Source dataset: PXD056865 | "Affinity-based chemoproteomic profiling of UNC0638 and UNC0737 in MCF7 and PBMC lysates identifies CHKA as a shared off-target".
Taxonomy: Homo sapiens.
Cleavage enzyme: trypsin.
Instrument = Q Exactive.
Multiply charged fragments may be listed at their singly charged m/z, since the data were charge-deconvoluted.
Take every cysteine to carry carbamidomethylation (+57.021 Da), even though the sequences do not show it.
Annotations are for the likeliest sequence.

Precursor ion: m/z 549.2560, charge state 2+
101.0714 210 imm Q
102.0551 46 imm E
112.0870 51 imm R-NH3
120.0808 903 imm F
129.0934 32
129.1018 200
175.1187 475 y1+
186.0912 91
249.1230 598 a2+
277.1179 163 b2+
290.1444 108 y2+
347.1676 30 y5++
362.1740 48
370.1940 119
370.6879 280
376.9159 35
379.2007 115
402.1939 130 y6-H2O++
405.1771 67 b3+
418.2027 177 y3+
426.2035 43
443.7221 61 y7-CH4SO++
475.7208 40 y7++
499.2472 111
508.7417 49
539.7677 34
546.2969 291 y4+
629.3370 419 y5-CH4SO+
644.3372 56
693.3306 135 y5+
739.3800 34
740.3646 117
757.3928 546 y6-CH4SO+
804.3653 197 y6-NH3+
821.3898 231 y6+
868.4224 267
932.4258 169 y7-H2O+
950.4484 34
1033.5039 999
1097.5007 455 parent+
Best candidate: FEQM(ox)KQDR
Estimated probability: 99%
Not ruled out: -
Calculated mass: 1096.4971 Da
Precursor error: +0.3 ppm
Explained intensity: 67%
Bonds covered: 7 of 7
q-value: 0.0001
Neutral mass: 1096.497 Da